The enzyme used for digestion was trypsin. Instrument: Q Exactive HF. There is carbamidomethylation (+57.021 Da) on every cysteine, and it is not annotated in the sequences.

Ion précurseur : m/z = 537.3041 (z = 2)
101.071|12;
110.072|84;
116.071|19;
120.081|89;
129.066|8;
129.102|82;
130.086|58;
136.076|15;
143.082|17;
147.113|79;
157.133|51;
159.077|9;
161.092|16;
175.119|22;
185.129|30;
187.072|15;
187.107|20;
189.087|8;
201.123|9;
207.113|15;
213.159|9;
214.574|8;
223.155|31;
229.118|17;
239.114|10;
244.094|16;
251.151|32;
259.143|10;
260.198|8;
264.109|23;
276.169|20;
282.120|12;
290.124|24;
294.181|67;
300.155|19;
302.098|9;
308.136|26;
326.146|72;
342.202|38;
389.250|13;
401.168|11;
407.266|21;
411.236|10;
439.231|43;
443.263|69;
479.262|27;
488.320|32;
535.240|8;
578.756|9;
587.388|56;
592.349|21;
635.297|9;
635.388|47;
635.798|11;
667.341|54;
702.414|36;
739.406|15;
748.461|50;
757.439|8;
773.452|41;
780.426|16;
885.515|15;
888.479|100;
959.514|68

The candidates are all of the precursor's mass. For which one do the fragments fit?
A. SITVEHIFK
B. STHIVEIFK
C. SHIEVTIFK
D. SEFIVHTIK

STHIVEIFK, choice B. Counting the matched b and y ions gives 6 for A, 11 for B, 5 for C and 2 for D.

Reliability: 0.99
Ions assigned:
* 110.072 = imm. H
* 120.081 = imm. F
* 129.102 = y1-H2O
* 130.086 = y1-NH3
* 147.113 = y1
* 161.092 = a2
* 189.087 = b2
* 201.123 = internal-VE-CO
* 213.159 = internal-IV
* 223.155 = internal-HI-CO
* 229.118 = internal-VE
* 239.114 = internal-TH
* 251.151 = internal-HI
* 276.169 = y2-H2O
* 294.181 = y2
* 308.136 = b3-H2O
* 326.146 = b3
* 342.202 = internal-IVE
* 407.266 = y3
* 411.236 = a4
* 439.231 = b4
* 443.263 = y7²⁺
* 479.262 = internal-HIVE
* 667.341 = b6
* 748.461 = y6
* 780.426 = b7
* 885.515 = y7